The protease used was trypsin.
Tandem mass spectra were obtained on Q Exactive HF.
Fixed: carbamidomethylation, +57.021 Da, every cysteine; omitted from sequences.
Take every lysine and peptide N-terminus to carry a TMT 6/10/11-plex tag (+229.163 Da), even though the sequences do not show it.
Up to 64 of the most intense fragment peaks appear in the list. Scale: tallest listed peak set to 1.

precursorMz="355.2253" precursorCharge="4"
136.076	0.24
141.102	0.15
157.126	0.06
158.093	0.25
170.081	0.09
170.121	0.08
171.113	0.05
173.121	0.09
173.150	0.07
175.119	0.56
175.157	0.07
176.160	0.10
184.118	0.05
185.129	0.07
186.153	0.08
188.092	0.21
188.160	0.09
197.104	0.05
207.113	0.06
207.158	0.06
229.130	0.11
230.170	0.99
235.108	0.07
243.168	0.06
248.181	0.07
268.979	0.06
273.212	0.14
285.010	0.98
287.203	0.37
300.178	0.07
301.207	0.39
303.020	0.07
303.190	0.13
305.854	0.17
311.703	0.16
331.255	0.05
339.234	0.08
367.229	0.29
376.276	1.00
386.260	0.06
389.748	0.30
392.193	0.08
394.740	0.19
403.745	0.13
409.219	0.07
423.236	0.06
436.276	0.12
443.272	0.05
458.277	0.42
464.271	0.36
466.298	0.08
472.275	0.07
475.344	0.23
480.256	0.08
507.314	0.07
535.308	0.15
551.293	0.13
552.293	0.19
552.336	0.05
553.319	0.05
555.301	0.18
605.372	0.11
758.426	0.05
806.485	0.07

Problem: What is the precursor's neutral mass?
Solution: Using (m/z − 1.00728) × 4, the mass is 1416.872 Da.

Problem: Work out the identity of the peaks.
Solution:
376.276: y1
475.344: y2
367.229: b1
184.118: b1²⁺
466.298: b2
311.703: b3²⁺
806.485: b5
403.745: b5²⁺
472.275: b6²⁺
605.372: b3-NH3
303.190: b3-NH3²⁺
394.740: b5-H2O²⁺
339.234: a1
230.170: tag ion

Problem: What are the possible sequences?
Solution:
- HVRPSHVK (near certain, 99%)

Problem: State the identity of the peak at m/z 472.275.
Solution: The peak at m/z 472.275 is b6²⁺: the first 6 residues (HVRPSH), charge 2+.

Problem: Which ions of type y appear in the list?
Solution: y1 and y2.

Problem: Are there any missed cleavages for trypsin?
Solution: The peptide contains none.